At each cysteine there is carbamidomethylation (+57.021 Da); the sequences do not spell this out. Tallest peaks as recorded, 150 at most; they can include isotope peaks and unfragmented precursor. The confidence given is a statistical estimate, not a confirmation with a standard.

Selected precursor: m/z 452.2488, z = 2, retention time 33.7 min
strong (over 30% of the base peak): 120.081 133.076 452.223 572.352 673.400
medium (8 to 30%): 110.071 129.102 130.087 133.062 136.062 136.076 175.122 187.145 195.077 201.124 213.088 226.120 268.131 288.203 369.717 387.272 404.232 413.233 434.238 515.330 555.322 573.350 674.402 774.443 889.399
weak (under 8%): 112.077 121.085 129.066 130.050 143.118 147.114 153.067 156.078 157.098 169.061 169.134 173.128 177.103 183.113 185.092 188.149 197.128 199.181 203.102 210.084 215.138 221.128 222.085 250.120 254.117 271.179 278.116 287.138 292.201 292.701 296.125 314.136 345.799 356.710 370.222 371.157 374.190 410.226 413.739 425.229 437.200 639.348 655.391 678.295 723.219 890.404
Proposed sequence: (ac)-STTGQVIR [99%]
Mods: acetylation on the N-terminus
Molecular formula: C37H66N12O14
Theoretical neutral mass: 902.4821 Da
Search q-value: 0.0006
Species: Homo sapiens
Measured neutral mass: 902.483 Da
Residues the ladder does not order: none
Peak assignments:
130.050: b1
175.122: y1
203.102: a2
213.088: b2-H2O
271.179: y2-NH3
287.138: int TGQ
288.203: y2
314.136: b3-H2O
371.157: b4-H2O
387.272: y3
515.330: y4
555.322: y5-NH3
572.352: y5
573.350: y5 13C
655.391: y6-H2O
673.400: y6
674.402: y6 13C
774.443: y7

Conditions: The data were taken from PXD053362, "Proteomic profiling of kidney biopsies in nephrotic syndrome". The specimen is from Homo sapiens. Kidney biopsies from children and adults with idiopathic nephrotic syndrome, classified as minimal change disease or focal segmental glomerulosclerosis across three age groups, were laser-microdissected into glomeruli and tubulointerstitium and analysed by label-free proteomics. The aim was to find proteomic patterns related to histological pattern and age. Sample conditions: material: laser-microdissected kidney biopsy tissue (FFPE); clinical group: idiopathic nephrotic syndrome. Digested with trypsin. The peptide ions were fragmented by HCD; the mass spectrometer was Orbitrap Exploris 480.